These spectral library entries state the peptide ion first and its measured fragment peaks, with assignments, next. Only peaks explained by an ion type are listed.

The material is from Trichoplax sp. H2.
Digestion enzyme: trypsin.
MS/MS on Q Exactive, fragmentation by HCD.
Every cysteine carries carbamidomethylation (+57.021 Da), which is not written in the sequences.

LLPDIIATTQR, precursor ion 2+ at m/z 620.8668
86.097 ... 100 Imm-L/I
88.040 ... 6 Imm-D
101.071 ... 10 Imm-Q
158.092 ... 2 y1-NH3
175.119 ... 15 y1
199.181 ... 48 a2
227.175 ... 28 b2
326.171 ... 27 internal-LPD
404.227 ... 2 y3
411.260 ... 6 a4
439.254 ... 7 b4
505.273 ... 11 y4
507.783 ... 15 y9²⁺
576.311 ... 25 y5
689.389 ... 20 y6
784.468 ... 6 y7-H2O
802.471 ... 12 y7
917.501 ... 3 y8
1014.553 ... 16 y9
Confidence in the match: 99%

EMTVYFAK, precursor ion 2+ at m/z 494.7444
72.081 ... 77 Imm-V
74.061 ... 40 Imm-T
84.045 ... 21 Imm-E-H2O
84.081 ... 99 Imm-K-NH3
102.055 ... 22 a1
120.081 ... 38 Imm-F
129.102 ... 100 y1-H2O
130.086 ... 19 y1-NH3
136.076 ... 41 Imm-Y
147.113 ... 46 y1
201.123 ... 30 y2-NH3
218.150 ... 39 y2
233.095 ... 29 a2
344.129 ... 8 b3-H2O
365.216 ... 24 y3
382.176 ... 8 internal-YFA
528.282 ... 74 y4
627.347 ... 7 y5
728.392 ... 24 y6
Confidence in the match: 99%

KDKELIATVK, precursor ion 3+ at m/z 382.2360
72.081 ... 22 Imm-V
74.061 ... 2 y1²⁺
84.045 ... 7 Imm-E-H2O
84.081 ... 65 Imm-K-NH3
86.097 ... 100 Imm-L/I
102.056 ... 4 Imm-E
129.102 ... 33 y1-H2O
130.086 ... 14 y1-NH3
147.113 ... 22 y1
173.092 ... 1 internal-AT
201.123 ... 1 y4-NH3²⁺
226.118 ... 2 b2-H2O
228.172 ... 1 y2-H2O
244.130 ... 2 b2
246.181 ... 7 y2
347.228 ... 7 y3
376.560 ... 1 p-NH3³⁺
400.254 ... 2 y4-H2O
418.266 ... 14 y4
531.350 ... 2 y5
Confidence in the match: 99%

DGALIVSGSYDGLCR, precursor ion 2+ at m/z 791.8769
133.043 ... 8 Imm-C(cam)
136.076 ... 36 Imm-Y
173.055 ... 11 b2
175.119 ... 25 y1
187.107 ... 7 internal-VS
216.098 ... 9 a3
242.150 ... 5 internal-GAL
244.092 ... 100 b3
329.182 ... 9 a4
357.176 ... 74 b4
470.260 ... 19 b5
505.254 ... 32 y4
927.397 ... 27 y8
1014.421 ... 48 y9
1113.494 ... 54 y10
1226.584 ... 19 y11
Confidence in the match: 99%

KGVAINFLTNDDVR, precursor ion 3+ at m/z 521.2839
72.081 ... 15 Imm-V
74.061 ... 6 Imm-T
84.081 ... 14 Imm-K-NH3
86.097 ... 100 Imm-L/I
87.056 ... 4 Imm-N
120.081 ... 42 Imm-F
129.102 ... 11 internal-GV-CO
157.097 ... 6 internal-GV
158.093 ... 2 y1-NH3
175.119 ... 18 y1
228.134 ... 3 internal-IN
274.187 ... 21 y2
356.228 ... 4 b4
389.213 ... 3 y3
469.315 ... 4 b5
566.329 ... 4 b6-NH3
583.355 ... 9 b6
618.282 ... 7 y5
719.330 ... 14 y6
730.427 ... 7 b7
Confidence in the match: 99%